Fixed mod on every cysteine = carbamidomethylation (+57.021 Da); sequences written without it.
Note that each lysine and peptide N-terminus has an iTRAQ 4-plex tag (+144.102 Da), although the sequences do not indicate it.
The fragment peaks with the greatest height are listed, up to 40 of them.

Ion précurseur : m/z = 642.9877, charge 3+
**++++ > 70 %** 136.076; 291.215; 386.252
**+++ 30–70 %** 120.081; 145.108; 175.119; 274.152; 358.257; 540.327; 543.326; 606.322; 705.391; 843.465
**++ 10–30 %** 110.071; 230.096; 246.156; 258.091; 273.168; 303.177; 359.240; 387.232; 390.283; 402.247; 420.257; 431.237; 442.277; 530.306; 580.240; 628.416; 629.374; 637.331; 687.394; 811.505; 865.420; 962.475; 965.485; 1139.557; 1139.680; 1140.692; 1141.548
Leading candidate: AGLPGFYDPCVGEEK
P(correct): 0.99
Not ruled out: none found
Chemical formula: C81[13C]6H131N19[15N]2O26S
Error: -1.3 ppm
Bonds covered: 10 of 14
Species: Mus musculus
Measured neutral mass: 1925.941 Da
Fragment assignments:
120.08,Imm-F
136.08,Imm-Y
145.11,tag ion
230.10,int. PC-CO
258.09,int. PC
273.17,b2
291.22,y1
358.26,a3
386.25,b3
402.25,y2-H2O
420.26,y2
540.33,b5
580.24,int. PGFYD
606.32,y4
687.39,b6
705.39,y5
865.42,y6
962.48,y7
965.49,b8

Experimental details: Organism of origin: Mus musculus. The sample: material: sperm; itraq mix: Cmtm4 knockout and wild type. The digesting enzyme was trypsin. Acquired on Q Exactive.